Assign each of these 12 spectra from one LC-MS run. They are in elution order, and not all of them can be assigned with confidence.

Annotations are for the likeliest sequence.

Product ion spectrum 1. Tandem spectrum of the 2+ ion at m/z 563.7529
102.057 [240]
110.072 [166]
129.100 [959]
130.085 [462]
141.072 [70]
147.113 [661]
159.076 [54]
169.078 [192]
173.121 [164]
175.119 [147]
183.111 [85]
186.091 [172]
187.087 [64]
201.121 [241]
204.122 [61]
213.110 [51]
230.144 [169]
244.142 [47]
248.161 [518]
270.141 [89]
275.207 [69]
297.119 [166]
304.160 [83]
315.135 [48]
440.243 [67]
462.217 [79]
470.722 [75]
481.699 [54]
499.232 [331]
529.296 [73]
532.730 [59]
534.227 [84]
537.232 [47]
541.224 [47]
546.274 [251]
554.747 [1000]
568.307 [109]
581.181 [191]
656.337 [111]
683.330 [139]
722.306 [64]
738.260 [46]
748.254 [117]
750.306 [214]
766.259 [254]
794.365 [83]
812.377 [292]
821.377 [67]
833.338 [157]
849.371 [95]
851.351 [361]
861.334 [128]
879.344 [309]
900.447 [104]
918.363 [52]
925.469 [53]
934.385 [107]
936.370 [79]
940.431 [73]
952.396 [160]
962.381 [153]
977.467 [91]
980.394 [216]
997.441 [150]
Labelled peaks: no assignments
Rank 1: no peptide assigned

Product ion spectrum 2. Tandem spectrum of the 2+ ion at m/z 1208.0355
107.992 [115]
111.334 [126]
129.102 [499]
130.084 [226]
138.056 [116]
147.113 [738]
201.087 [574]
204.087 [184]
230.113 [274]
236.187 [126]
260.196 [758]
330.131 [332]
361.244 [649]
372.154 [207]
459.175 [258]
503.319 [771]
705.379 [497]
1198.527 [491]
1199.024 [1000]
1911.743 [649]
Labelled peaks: y1 +K (147.113) | y2 +L (260.196) | y3 +T (361.244) | y5 +AA (503.319) | y7 +SD (705.379) | b2 +AE (201.087) | b3 +E (330.131) | b4 +E (459.175) | b16 (1911.743) | y1-H2O (129.102) | y1-NH3 (130.084) | precursor-H2O^2 (1198.527) | precursor-NH3^2 (1199.024) | internal-TQ (230.113) | internal-QQD (372.154)
Rank 1: AEEETQQDQTYRDDSDAATLK isolated at M+1
Estimated confidence: 90%
Share of listed intensity explained: 92% | Bonds covered: 8 of 20 | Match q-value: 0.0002

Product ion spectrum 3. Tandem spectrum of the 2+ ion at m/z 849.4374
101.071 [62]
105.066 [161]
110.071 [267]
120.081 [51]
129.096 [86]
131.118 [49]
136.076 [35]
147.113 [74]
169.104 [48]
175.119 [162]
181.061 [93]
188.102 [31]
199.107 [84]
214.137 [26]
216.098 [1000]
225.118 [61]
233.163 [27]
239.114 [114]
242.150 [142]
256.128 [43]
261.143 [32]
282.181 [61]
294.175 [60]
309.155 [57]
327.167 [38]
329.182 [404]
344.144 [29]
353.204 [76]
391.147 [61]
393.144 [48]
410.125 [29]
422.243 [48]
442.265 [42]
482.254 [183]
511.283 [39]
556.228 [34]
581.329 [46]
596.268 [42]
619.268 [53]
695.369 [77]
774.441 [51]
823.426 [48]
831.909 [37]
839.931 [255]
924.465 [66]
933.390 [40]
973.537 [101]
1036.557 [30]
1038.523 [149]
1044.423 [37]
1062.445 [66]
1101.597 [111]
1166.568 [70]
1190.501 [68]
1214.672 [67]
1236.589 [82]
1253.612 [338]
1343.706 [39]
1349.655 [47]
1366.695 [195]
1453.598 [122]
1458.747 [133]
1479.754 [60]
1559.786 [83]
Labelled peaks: y1 +K (147.113) | y4 +STF (482.254) | y5 +V (581.329) | y6 +N (695.369) | y7 +Q (823.426) | y8 +T (924.465) | y9 +N (1038.523) | y10 +Q (1166.568) | y11 +S (1253.612) | y12 +L (1366.695) | y13 +I (1479.754) | b2 +SQ (216.098) | b3 +I (329.182) | b4 +L (442.265) | y11-NH3 (1236.589) | y12-NH3 (1349.655) | b5-H2O (511.283) | a2 (188.102) | internal-QI (242.150) | imm(Q) (101.071) | imm(F) (120.081)
Rank 1: SQILSQNTQNVSTFK isolated at M+3
Estimated confidence: 90%
Share of listed intensity explained: 50% | Bonds covered: 11 of 14 | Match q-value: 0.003

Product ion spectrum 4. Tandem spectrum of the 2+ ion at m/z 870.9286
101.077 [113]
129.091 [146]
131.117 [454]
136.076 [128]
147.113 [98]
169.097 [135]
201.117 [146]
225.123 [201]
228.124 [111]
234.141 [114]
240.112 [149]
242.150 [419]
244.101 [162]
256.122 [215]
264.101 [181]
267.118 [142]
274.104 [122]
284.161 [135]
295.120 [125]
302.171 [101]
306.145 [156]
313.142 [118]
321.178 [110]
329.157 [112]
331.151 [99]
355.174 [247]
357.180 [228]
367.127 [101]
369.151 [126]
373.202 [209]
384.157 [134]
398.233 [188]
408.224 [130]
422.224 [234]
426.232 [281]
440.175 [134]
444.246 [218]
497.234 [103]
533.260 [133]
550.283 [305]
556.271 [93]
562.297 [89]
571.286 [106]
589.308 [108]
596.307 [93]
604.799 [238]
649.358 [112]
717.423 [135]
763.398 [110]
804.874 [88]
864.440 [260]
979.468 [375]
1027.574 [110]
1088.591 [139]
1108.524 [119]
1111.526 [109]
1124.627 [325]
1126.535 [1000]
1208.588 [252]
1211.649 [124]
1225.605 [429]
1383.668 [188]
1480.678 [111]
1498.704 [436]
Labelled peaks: y1 +K (147.113) | y2 +S (234.141) | y3 +S (321.178) | y4 +T (422.224) | y5 +Q (550.283) | y6 +V (649.358) | y7 +N (763.398) | y8 +T (864.440) | y9 +D (979.468) | y10 +F (1126.535) | y11 +V (1225.605) | y13 +GT (1383.668) | y14 +D (1498.704) | b2 +LQ (242.150) | b3 +D (357.180) | y5-NH3 (533.260) | y10-H2O (1108.524) | y11-NH3 (1208.588) | y11-NH3^2 (604.799) | y14-H2O (1480.678) | y15-H2O^2 (804.874) | b2-NH3 (225.123) | b5-H2O (497.234) | b6-H2O (596.307) | internal-DGT (274.104)
Rank 1: LQDGTVFDTNVQTSSK isolated at M+1
Estimated confidence: 99%
Share of listed intensity explained: 49% | Bonds covered: 13 of 15 | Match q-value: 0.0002

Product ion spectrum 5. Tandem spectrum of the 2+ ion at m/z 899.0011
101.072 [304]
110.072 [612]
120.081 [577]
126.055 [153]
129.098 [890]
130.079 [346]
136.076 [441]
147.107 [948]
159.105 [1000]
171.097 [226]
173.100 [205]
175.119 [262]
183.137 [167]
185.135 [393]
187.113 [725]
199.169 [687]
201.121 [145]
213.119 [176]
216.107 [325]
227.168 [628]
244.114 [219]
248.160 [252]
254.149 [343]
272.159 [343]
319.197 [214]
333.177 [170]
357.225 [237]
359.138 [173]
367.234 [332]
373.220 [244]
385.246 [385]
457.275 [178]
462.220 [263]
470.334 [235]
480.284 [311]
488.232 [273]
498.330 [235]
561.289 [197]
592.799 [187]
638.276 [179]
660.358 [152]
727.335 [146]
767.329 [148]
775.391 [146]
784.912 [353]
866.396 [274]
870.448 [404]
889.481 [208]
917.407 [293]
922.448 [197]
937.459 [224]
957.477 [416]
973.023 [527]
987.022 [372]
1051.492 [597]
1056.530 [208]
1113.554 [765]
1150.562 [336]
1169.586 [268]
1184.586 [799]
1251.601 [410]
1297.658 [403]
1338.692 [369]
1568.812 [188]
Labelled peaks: y2 +TK (248.160) | y3 +A (319.197) | y10 (1056.530) | y11 +G (1113.554) | y12 +A (1184.586) | y12^2 (592.799) | y13 +L (1297.658) | y16 +GTL (1568.812) | y16^2 (784.912) | b4 (385.246) | b5 +L (498.330) | b4-H2O (367.234) | a5 (470.334) | precursor-NH3^2 (889.481) | internal-LGT-H2O (254.149) | internal-LGT (272.159) | imm(H) (110.072)
Rank 1: ILGTLLAGGEHSVEVATK isolated at M+2
Estimated confidence: 90%
Share of listed intensity explained: 27% | Bonds covered: 8 of 17 | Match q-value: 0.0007 | Protein: Aldo-keto reductase family 7 member A2 (AKR7A2, A0A8V0ZF25) | Protein's organism: Gallus gallus

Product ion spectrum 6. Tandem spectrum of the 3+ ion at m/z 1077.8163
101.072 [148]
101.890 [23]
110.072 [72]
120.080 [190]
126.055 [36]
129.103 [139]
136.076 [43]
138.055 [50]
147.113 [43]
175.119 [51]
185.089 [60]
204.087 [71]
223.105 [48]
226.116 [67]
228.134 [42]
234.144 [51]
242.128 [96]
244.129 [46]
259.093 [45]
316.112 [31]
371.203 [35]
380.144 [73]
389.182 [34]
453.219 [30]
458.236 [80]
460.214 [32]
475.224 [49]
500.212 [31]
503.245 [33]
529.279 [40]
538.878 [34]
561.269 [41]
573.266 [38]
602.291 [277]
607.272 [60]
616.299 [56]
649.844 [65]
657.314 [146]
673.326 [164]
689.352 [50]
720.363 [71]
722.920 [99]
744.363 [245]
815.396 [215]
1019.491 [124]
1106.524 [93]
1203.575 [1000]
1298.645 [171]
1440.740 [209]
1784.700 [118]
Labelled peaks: y1 +K (147.113) | y2 +S (234.144) | y3 +H (371.203) | y4 +S (458.236) | y6 +SA (616.299) | y7 +G (673.326) | y8 +A (744.363) | y9 +A (815.396) | y11 +GF (1019.491) | y12 +S (1106.524) | y13 +P (1203.575) | y13^2 (602.291) | b2 +DK (244.129) | b5 +FTD (607.272) | b6 +L (720.363) | b16 (1784.700) | y1-H2O (129.103) | y14-H2O^2 (657.314) | b2-H2O (226.116) | internal-GGL (228.134) | internal-EE (259.093) | internal-GEE (316.112) | internal-PSGF (389.182) | imm(Q) (101.072) | imm(H) (110.072) | imm(F) (120.080)
Rank 1: DKFTDLGEEEEDDFGGLQPSGFAAGSASHSK isolated at M+3
Estimated confidence: 98%
Share of listed intensity explained: 71% | Bonds covered: 15 of 30 | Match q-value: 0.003 | Protein: Fibrinogen alpha chain (FGA, P14448) | Protein's organism: Gallus gallus

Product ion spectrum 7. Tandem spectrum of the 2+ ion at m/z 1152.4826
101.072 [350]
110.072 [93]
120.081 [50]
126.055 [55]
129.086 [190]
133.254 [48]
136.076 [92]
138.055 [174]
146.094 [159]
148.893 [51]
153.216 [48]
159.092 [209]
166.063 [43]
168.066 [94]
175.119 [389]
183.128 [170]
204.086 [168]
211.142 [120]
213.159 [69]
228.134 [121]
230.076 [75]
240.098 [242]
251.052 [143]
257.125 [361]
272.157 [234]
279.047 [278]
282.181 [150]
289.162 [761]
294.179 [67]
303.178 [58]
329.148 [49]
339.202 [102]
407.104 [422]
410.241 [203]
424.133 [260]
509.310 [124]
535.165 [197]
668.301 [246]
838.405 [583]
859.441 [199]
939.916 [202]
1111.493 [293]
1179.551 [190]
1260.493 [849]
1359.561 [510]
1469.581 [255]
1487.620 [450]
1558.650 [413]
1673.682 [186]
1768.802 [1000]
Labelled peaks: y1 +R (175.119) | y2 +N (289.162) | y5 +TYD (668.301) | y7 +GL (838.405) | y10 +GTD (1111.493) | y11 +C[Methylthio] (1260.493) | y12 +V (1359.561) | y13 +Q (1487.620) | y14 +A (1558.650) | y16 +PL (1768.802) | b2 +C[Methylthio]E (279.047) | b3 +Q (407.104) | b4 +Q (535.165) | y17-H2O^2 (939.916) | a2 (251.052) | internal-PL (211.142) | internal-QV (228.134) | internal-DN (230.076) | internal-QQ (257.125) | internal-PLA (282.181) | internal-QPL (339.202) | internal-QPLA (410.241) | internal-PLAQV (509.310) | imm(Q) (101.072) | imm(Y) (136.076)
Rank 1: C[Methylthio]EQQPLAQVC[Methylthio]GTDGLTYDNR isolated at M+1
Estimated confidence: 99%
Share of listed intensity explained: 72% | Bonds covered: 12 of 19 | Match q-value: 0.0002 | Protein: Agrin (AGRN, P31696) | Protein's organism: Gallus gallus

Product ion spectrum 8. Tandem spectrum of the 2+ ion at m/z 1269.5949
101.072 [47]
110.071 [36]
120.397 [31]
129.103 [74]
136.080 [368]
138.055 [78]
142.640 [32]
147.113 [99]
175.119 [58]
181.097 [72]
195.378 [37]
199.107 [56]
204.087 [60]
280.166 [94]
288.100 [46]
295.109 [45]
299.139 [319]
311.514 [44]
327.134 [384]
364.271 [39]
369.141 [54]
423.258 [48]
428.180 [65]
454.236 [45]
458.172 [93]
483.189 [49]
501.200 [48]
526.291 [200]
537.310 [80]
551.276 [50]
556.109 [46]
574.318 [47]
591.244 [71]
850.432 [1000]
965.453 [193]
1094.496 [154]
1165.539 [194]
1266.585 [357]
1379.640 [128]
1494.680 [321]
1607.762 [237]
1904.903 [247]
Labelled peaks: y1 +K (147.113) | y3 +YI (423.258) | y4 +N (537.310) | y7 +PSE (850.432) | y8 +D (965.453) | y9 +E (1094.496) | y10 +A (1165.539) | y11 +T (1266.585) | y13 +DI (1494.680) | y14 +L (1607.762) | b2 +YY (327.134) | b3 +M (458.172) | y1-H2O (129.103) | a2 (299.139) | internal-PT-H2O (181.097) | internal-PT (199.107) | internal-YM (295.109) | internal-PSEN (428.180)
Rank 1: YYMSSPTVLDITAEDPSENYIK isolated at M+2
Estimated confidence: 99%
Share of listed intensity explained: 66% | Bonds covered: 12 of 21 | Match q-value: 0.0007 | Protein: Histone acetyltransferase type B catalytic subunit (HAT1, F1P5A3) | Protein's organism: Gallus gallus

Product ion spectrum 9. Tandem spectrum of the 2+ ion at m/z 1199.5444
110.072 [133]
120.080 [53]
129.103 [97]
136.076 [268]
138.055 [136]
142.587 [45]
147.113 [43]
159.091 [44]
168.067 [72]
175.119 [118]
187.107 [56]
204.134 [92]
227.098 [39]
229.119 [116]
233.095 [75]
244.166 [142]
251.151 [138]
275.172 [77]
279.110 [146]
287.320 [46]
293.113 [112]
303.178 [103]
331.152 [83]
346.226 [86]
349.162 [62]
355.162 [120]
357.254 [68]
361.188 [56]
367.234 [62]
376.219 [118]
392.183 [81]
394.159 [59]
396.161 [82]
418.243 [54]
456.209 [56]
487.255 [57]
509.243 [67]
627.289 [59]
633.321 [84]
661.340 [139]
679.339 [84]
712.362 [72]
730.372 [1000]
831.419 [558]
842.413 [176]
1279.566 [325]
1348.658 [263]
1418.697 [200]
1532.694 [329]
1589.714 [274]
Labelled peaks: y1 +K (147.113) | y2 +G (204.134) | y3 +A (275.172) | y4 +T (376.219) | y6 +EQ (633.321) | y7 +P (730.372) | y8 +T (831.419) | y11 +C[Methylthio]WL (1279.566) | b2 +ID (229.119) | b3 +Y (392.183) | y1-H2O (129.103) | y2-NH3 (187.107) | y5-NH3 (487.255) | y7-H2O (712.362) | internal-YE (293.113) | internal-PEQ (355.162) | internal-YET (394.159) | internal-TPEQ (456.209) | imm(Y) (136.076) | imm(W) (159.091)
Rank 1: IDYETGEGPGVC[Methylthio]WLTPEQTAGK isolated at M+1
Estimated confidence: 99%
Share of listed intensity explained: 50% | Bonds covered: 10 of 21 | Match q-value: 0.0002 | Protein: Aminopeptidase B (RNPEP, A0A8V1A0A4) | Protein's organism: Gallus gallus

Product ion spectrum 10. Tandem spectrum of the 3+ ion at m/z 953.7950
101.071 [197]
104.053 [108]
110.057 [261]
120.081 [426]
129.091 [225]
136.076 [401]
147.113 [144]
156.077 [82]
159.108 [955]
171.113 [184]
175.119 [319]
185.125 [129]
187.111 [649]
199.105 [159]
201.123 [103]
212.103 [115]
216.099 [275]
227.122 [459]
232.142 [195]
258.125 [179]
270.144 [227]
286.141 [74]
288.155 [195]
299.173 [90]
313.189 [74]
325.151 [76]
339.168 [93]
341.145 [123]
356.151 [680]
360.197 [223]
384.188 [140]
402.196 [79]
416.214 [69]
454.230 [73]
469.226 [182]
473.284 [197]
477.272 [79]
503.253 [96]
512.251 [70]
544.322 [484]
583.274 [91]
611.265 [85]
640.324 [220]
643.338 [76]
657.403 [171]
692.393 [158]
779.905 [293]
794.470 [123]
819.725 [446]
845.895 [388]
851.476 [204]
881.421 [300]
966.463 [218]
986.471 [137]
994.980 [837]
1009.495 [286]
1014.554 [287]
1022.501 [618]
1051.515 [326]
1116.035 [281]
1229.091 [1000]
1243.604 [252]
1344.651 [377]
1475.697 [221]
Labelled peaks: y1 +R (175.119) | y2 +G (232.142) | y3 +Q (360.197) | y4 +L (473.284) | y5 +A (544.322) | y6 +L (657.403) | y7 +H (794.470) | y8 +G (851.476) | y9 +Y (1014.554) | y11 +ND (1243.604) | y12 +T (1344.651) | y13 +M (1475.697) | y15^2 +SQ (845.895) | y16^2 +A (881.421) | y18^2 +GL (966.463) | y19^2 +G (994.980) | y20^2 +L (1051.515) | y21^2 +E (1116.035) | y23^2 +PE (1229.091) | b2 +SV (187.111) | b3 +T (288.155) | b4 +N (402.196) | y19-NH3^2 (986.471) | b3-H2O (270.144) | b4-H2O (384.188) | b6-NH3 (611.265) | internal-LG (171.113) | internal-VT (201.123) | internal-NP (212.103) | internal-TN (216.099) | internal-LQG (299.173) | internal-NPE (341.145) | internal-PEEL (469.226) | internal-PEELGG (583.274) | imm(Q) (101.071) | imm(M) (104.053) | imm(Y) (136.076)
Rank 1: SVTNPEELGGLASQMTNDYGHLALQGR isolated at M+1
Estimated confidence: 99%
Share of listed intensity explained: 60% | Bonds covered: 21 of 26 | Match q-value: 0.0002 | Protein: Talin 2 (TLN2, A0A8V0ZT95) | Protein's organism: Gallus gallus

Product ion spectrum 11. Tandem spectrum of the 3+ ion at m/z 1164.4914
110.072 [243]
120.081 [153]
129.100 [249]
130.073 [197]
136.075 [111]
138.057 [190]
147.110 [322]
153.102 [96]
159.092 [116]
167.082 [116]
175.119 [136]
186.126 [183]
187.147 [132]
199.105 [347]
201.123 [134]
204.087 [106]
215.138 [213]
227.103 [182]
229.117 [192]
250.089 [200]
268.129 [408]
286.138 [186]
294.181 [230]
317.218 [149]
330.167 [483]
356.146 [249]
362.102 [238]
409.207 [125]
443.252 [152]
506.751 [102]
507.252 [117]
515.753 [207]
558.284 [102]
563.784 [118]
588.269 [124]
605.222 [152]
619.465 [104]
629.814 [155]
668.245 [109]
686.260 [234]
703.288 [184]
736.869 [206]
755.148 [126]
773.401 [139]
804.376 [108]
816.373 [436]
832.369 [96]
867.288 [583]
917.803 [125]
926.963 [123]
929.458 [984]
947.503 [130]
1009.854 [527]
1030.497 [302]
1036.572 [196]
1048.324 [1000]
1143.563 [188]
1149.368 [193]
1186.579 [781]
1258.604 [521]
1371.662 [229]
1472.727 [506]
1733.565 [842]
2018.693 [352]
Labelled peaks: y1 +K (147.110) | y2 +F (294.181) | y3 +D (409.207) | y8 (1048.324) | y9 +T (1149.368) | y14 (1733.565) | y14^2 (867.288) | y15^2 +T (917.803) | y17 +PS (2018.693) | y17^2 (1009.854) | b5 (588.269) | b6 +D (703.288) | b7 +L (816.373) | b8 +I (929.458) | b9 +T (1030.497) | b9^2 (515.753) | b10 +I (1143.563) | b11 +D (1258.604) | b11^2 (629.814) | b13 +LT (1472.727) | b13^2 (736.869) | y1-H2O (129.100) | b2-NH3 (227.103) | b6-NH3 (686.260) | b9-H2O^2 (506.751) | b9-NH3^2 (507.252) | b10-NH3^2 (563.784) | internal-TP (199.105) | internal-DL-CO (201.123) | internal-IT (215.138) | internal-DL (229.117) | internal-TPS-H2O (268.129) | internal-TPS (286.138) | internal-TID (330.167) | internal-PEE (356.146) | internal-PEC[Methylthio]C[Methylthio]DD (755.148) | imm(F) (120.081)
Rank 1: KDQESDLITIDLTPSTPEENDTPEC[Methylthio]C[Methylthio]DDFK isolated at M+1
Estimated confidence: 90%
Share of listed intensity explained: 71% | Bonds covered: 15 of 29 | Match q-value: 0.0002 | Protein: Receptor-type tyrosine-protein phosphatase C (PTPRC, A0A8V0YFC8) | Protein's organism: Gallus gallus

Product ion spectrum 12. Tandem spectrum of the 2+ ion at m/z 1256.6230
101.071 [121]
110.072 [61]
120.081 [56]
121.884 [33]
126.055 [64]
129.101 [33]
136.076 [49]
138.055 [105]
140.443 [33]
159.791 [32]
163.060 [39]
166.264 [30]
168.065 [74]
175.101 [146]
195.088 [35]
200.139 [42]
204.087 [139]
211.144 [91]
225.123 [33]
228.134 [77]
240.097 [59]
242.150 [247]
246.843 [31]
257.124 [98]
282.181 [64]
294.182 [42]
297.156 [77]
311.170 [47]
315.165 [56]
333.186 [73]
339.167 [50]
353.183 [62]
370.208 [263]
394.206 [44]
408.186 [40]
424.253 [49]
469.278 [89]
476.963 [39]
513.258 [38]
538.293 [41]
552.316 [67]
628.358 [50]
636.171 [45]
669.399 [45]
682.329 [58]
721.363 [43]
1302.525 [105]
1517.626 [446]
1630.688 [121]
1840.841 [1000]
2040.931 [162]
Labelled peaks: y3 +GTR (333.186) | y5 +YW (682.329) | y10 (1302.525) | y12 +SQ (1517.626) | y13 +I (1630.688) | y15 +PL (1840.841) | y17 +SL (2040.931) | b2 +LQ (242.150) | b3 +Q (370.208) | b4 +V (469.278) | b6 +SL (669.399) | b2-NH3 (225.123) | b3-NH3 (353.183) | b5-H2O (538.293) | internal-QV-CO (200.139) | internal-LP (211.144) | internal-QV (228.134) | internal-QQ (257.124) | internal-QVS-H2O (297.156) | internal-QVS (315.165) | imm(Q) (101.071) | imm(Y) (136.076)
Rank 1: LQQVSLPLISQSQC[Methylthio]QQYWGTR isolated at M+3
Estimated confidence: 90%
Share of listed intensity explained: 68% | Bonds covered: 9 of 20 | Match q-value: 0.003 | Protein: Chymotrypsin like (CTRL, A0A8V0ZU28) | Protein's organism: Gallus gallus

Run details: Species of origin: Gallus gallus. Conditions of this sample: strain: specific-pathogen-free White Leghorn; material: spleen; time: 4 days post-infection. The proteins had been digested by trypsin. Source instrument: Q Exactive.